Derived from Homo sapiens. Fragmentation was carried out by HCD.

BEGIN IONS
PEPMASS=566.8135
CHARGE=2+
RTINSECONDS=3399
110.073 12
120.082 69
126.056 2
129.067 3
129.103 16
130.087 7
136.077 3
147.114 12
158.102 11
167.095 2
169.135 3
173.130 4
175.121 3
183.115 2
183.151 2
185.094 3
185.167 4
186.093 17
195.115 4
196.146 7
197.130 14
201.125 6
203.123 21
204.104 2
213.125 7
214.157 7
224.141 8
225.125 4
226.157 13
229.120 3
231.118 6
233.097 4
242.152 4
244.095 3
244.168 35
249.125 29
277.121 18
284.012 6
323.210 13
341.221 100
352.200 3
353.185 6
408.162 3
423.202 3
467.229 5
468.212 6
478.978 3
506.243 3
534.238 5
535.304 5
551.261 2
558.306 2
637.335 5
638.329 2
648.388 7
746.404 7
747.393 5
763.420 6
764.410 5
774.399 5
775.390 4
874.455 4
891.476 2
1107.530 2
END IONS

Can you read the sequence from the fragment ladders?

The precursor is at m/z 566.8135, its charge is 2+, and its neutral mass is 1131.612 Da.

From a start of water plus a proton (19.018), the y ions read from the C-terminal end:
y1 147.114: +128.096 = K
y2 244.168: +97.054 = P
y3 341.221: +97.053 = P
y5 535.304: +194.083 = possibly G + H
y6 648.388: +113.084 = L/I
y7 763.420: +115.032 = D
y8 891.476: +128.056 = Q
Remaining mass between the last y ion and MH+: 241.14 = possibly L/I + Q

These steps get as far as [241.14]QDL[194.083]PPK, leaving the gaps open. Leu and Ile weigh the same, so both are written L.

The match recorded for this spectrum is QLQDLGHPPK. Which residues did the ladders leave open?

241.14 Da is QL, whose residues add up to 241.143.
194.083 Da is GH, whose residues add up to 194.080.
The whole peptide comes to 1131.604 Da, against 1131.612 measured.

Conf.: 0.99
Assigned peaks: y3 at 341.221, y2 at 244.168, y1-H2O at 129.103, y3-H2O at 323.210, y2-H2O at 226.157, immonium H at 110.073, y1 at 147.114, b2-H2O at 224.141, a2 at 214.157, y6 at 648.388, y1-NH3 at 130.087, y7 at 763.420, b4-NH3 at 468.212, b3-NH3 at 353.185, int. DL-CO at 201.125, b4-H2O at 467.229, b6-H2O at 637.335, y5 at 535.304, b7-H2O at 774.399, int. PP at 195.115, y8-NH3 at 874.455, b2-NH3 at 225.125, b2 at 242.152, int. QD at 244.095, int. DLGH at 423.202, b3-H2O at 352.200, int. DL at 229.120, precursor-NH3++ at 558.306, y8 at 891.476